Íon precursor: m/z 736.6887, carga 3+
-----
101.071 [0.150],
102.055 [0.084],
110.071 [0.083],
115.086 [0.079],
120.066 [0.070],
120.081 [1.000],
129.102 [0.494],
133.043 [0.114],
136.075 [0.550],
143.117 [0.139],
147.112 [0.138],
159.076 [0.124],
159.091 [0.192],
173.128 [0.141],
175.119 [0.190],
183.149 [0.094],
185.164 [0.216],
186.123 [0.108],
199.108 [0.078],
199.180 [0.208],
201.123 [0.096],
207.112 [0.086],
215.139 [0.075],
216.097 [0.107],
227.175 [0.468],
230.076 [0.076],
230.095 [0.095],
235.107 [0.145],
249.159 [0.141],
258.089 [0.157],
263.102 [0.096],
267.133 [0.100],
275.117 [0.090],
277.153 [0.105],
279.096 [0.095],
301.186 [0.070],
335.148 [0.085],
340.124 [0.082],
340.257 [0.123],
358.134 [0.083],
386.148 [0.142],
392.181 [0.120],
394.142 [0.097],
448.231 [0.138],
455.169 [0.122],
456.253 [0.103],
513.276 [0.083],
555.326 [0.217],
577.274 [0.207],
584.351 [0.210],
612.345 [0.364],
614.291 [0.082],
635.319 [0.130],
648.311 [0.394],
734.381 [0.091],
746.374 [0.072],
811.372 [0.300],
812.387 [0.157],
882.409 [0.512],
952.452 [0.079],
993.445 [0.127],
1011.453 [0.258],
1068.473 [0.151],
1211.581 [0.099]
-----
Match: [+57.0215]-GRLEVPC[+57.0215]QSLEAYAELC[+57.0215]R
Chance of being right: 0.35
Could also be: GRLE[+57.0215]VPC[+57.0215]QSLEAYAELC[+57.0215]R (confidence 0.30)
Identified fragments for the first candidate: y1 (175.119), y2 (335.148), y3 (448.231), y4 (577.274), y5 (648.311), y6 (811.372), y7 (882.409), y8 (1011.453), b4 (513.276), b5 (612.345), y8-H2O (993.445), a5 (584.351), internal PC[+57.0215]Q (386.148), immonium Q (101.071), immonium E (102.055), immonium C(cam) (133.043), immonium Y (136.075)

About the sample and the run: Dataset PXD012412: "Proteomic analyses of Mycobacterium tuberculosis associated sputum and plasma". The study's record names Mycobacterium tuberculosis and Homo sapiens. Experimental condition: extract: FASP tryptic digest. Cleaved with trypsin. The mass spectrometer used was Q Exactive, with HCD as the fragmentation method.